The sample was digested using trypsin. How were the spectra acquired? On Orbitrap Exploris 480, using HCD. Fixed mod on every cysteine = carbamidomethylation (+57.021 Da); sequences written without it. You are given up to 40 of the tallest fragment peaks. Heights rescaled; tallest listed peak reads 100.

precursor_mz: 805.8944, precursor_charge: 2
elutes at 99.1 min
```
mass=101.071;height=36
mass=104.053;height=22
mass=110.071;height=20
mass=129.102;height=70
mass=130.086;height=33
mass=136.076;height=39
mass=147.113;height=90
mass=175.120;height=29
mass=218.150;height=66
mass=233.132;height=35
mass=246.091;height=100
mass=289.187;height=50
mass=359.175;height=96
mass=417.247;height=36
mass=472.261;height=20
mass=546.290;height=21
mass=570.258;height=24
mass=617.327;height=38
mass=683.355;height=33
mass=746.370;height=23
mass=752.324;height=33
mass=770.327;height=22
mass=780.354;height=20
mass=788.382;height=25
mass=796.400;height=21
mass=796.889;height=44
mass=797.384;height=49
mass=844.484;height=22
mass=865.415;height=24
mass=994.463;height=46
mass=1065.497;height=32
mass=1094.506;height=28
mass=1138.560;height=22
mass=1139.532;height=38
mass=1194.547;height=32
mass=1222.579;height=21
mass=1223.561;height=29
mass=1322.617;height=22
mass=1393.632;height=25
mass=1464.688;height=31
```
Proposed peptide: MNIIQQLEAEQAAK with an aluminium ion in place of three protons (+23.958 Da); the site is not settled [90%]
Explained peaks:
101.071: Imm-Q
104.053: Imm-M
129.102: y(1)-H2O
130.086: y(1)-NH3
147.113: y(1)
218.150: y(2)
246.091: b(2)
289.187: y(3)
359.175: b(3)
417.247: y(4)
472.261: b(4)
546.290: y(5)
570.258: y(10)^2
617.327: y(6)
683.355: y(12)^2
752.324: y(7)-H2O
770.327: y(7)
796.889: precursor-H2O^2
797.384: precursor-NH3^2
865.415: y(8)-H2O
994.463: b(8)
1065.497: b(9)
1139.532: y(10)
1194.547: b(10)
1322.617: b(11)
1393.632: b(12)
1464.688: b(13)